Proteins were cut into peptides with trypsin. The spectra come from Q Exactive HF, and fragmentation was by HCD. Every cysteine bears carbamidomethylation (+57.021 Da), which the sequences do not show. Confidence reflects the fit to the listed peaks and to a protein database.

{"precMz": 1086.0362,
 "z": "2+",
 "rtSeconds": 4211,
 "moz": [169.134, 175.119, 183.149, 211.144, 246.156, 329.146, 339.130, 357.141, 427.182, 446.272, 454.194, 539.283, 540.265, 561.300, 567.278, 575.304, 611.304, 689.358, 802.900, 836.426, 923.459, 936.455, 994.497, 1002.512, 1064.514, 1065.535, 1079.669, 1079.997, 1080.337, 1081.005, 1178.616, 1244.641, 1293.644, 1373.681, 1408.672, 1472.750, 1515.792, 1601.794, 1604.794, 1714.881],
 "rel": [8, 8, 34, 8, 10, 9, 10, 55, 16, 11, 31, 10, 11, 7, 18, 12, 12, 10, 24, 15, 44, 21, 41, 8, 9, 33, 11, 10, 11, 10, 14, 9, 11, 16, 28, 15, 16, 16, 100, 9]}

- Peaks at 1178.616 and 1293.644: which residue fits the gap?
  The residue matching the gap of 115.028 is aspartate (D), residue mass 115.027.

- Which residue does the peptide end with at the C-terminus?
  R, that is, arginine.

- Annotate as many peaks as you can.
  y15 at 1604.794, b4 at 357.141, y8 at 923.459, y9 at 994.497, internal PL-CO at 183.149, y10 at 1065.535, b5 at 454.194, y13 at 1408.672, y15(2+) at 802.900, b6 at 567.278, internal PVDD at 427.182, y7 at 836.426, y11 at 1178.616, internal PVDDLA at 611.304, y4 at 446.272, y12 at 1293.644, internal PVDDL at 540.265, y6 at 689.358, y2 at 246.156, a6 at 539.283, b4-H2O at 339.130, a4 at 329.146, internal PL at 211.144, y1 at 175.119, y5 at 561.300

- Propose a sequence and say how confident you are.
  (pyro)-QSSAPLPVDDLAASFQDTVAR
Probability correct: 99%

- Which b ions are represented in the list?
  b4, b5 and b6.

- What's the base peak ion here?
  It is y15 at m/z 1604.794: the last 15 residues (PVDDLAASFQDTVAR), charge 1+.

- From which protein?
  tRNA N6-adenosine threonylcarbamoyltransferase (tsaD, P74034), residues 232 to 252.

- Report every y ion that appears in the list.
  y1, y2, y4, y5, y6, y7, y8, y9, y10, y11, y12, y13 and y15.